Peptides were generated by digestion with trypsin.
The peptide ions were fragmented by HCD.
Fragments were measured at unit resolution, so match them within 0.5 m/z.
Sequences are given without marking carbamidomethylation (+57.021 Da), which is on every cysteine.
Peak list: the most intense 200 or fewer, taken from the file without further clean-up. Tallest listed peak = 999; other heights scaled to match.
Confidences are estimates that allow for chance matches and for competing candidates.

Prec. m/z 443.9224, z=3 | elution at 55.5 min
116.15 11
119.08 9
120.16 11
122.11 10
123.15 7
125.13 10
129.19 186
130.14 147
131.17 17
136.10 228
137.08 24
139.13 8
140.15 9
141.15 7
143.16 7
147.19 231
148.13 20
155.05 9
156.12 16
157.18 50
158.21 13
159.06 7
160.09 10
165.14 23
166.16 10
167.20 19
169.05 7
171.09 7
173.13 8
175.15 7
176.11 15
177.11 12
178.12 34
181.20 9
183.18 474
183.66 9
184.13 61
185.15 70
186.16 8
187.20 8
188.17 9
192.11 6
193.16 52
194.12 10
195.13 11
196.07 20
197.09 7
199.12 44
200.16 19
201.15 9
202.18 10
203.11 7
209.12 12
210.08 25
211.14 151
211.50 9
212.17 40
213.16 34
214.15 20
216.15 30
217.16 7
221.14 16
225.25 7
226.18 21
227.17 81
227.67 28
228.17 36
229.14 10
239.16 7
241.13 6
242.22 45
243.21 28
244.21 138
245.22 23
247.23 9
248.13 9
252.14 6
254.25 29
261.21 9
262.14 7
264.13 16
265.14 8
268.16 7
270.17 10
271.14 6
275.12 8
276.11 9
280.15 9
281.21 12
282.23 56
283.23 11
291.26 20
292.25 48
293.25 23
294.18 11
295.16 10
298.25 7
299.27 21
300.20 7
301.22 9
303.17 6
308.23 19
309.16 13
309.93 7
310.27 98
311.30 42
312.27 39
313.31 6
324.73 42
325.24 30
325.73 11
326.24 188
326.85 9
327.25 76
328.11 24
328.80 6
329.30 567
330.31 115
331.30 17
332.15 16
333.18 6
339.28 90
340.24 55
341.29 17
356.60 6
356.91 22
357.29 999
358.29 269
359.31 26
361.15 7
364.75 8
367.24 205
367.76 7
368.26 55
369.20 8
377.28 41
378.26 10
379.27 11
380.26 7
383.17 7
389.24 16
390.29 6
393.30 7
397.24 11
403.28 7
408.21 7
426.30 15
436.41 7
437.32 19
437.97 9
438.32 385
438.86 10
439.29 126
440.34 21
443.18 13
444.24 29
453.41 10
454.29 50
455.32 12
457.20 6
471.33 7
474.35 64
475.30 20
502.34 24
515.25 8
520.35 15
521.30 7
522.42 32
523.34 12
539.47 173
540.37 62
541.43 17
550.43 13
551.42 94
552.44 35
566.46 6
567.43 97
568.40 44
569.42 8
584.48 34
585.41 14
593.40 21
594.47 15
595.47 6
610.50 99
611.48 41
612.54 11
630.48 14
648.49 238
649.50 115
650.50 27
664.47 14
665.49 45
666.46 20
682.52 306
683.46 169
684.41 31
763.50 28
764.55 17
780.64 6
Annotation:
y1 +K 147.19
y2 +Y 310.27
y3 +G 367.24
y4 +A 438.32
y5 +I 551.42
y6 +P 648.49
y6++ 324.73
y7 +D 763.50
b2 +RS 244.21
b3 +I 357.29
b4 +P 454.29
b5 +L 567.43
b6 +D 682.52
y2-H2O 292.25
b2-H2O 226.18
b2-NH3 227.17
b3-H2O 339.28
a3 329.30
a5 539.47
a1 or y1-H2O 129.19
imm(Y) 136.10
b3 M+1 358.29
b4 M+1 455.32
y5 M+1 552.44
b5 M+1 568.40
y6 M+1 649.50
b6 M+1 683.46
y7 M+1 764.55
Interpretation: RSIPLDPIAGYK (prob. 0.99)
Error: +0.1 ppm; Neutral mass: 1328.745 Da; Cleavage: one end was not made by the enzyme; Order taken from the database: R1-S2